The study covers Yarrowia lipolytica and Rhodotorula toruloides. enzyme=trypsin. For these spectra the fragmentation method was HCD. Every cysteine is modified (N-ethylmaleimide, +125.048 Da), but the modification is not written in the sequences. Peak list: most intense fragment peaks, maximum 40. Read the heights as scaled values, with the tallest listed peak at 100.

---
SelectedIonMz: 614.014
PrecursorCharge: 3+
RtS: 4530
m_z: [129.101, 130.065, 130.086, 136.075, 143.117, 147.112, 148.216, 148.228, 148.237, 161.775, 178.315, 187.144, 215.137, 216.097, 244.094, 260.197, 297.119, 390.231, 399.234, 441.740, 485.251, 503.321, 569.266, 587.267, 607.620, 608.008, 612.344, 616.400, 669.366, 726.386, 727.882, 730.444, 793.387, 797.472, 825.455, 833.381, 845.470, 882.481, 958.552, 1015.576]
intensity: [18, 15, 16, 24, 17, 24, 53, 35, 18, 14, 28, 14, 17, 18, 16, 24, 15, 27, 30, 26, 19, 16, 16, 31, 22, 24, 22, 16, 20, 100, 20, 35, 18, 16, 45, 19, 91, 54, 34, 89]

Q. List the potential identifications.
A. LRDGGIGGVGLDNLISGVK [confident]

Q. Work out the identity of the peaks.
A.
147.112  y1
390.231  y4
503.321  y5
616.400  y6
730.444  y7
845.470  y8
958.552  y9
1015.576  y10
612.344  b6
669.366  b7
726.386  b8
825.455  b9
882.481  b10
441.740  b10++
129.101  y1-H2O
130.086  y1-NH3
608.008  precursor-H2O+++

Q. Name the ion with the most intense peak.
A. The annotation at m/z 726.386 is b8, which stands for the first 8 residues (LRDGGIGG), charge 1+.

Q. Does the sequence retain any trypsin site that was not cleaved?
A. No cut occurred after R2, so the count is 1.